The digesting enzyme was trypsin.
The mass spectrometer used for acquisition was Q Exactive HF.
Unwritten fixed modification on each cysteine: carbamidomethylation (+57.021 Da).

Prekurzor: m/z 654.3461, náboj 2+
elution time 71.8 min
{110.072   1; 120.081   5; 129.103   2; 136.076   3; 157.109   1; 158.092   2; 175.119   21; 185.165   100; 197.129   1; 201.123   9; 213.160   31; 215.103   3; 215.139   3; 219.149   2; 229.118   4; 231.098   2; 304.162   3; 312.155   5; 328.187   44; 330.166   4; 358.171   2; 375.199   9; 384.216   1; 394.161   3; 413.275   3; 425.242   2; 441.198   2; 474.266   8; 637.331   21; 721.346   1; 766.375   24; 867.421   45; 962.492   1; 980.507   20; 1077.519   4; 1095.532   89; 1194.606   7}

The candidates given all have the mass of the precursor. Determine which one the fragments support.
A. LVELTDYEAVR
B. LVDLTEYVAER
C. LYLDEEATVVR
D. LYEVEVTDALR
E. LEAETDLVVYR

B, i.e. LVDLTEYVAER. Ion matches (b and y): 6 for A, 12 for B, 2 for C, 3 for D and 2 for E.

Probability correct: 0.99
Peaks accounted for: 136.076 immonium Y; 157.109 y1-H2O; 158.092 y1-NH3; 175.119 y1; 185.165 a2; 197.129 internal LT-H2O; 201.123 internal DL-CO; 213.160 b2; 215.103 internal VD; 215.139 internal LT; 229.118 internal DL; 231.098 internal TE; 304.162 y2; 312.155 internal DLT-H2O; 328.187 b3; 330.166 internal DLT; 358.171 y3-NH3; 375.199 y3; 394.161 internal TEY; 474.266 y4; 637.331 y5; 766.375 y6; 867.421 y7; 962.492 y8-H2O; 980.507 y8; 1077.519 y9-H2O; 1095.532 y9; 1194.606 y10